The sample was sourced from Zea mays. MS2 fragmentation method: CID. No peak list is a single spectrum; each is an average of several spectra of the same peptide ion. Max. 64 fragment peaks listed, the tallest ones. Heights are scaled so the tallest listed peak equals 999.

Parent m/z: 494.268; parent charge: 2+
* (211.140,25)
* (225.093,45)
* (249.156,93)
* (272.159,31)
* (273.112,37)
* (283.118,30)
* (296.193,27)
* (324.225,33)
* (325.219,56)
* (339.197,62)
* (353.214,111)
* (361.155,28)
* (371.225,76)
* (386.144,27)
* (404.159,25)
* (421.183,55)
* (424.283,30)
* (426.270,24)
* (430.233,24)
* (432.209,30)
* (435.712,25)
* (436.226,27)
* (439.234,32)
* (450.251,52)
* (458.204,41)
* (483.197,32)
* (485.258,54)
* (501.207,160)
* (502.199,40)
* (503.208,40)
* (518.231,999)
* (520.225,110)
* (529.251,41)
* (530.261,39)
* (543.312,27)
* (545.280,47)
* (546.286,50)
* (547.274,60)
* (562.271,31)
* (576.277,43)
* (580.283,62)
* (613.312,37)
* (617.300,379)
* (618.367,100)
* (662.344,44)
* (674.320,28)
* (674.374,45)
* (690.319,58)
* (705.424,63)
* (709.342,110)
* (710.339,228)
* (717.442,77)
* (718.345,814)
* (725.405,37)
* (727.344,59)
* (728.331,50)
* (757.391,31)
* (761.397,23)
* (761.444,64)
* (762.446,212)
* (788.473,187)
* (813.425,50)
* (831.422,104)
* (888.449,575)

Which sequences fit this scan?
VGLTVPMDR (0.99)

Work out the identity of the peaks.
y4 at 518.231, y6 at 718.345, y8 at 888.449, y5 at 617.300, y4-NH3 at 501.207, b4-H2O at 353.214, y7 at 831.422, b4 at 371.225, y3 at 421.183, precursor-H2O²⁺ at 485.258, y2-NH3 at 273.112, int GLT at 272.159, y3-NH3 at 404.159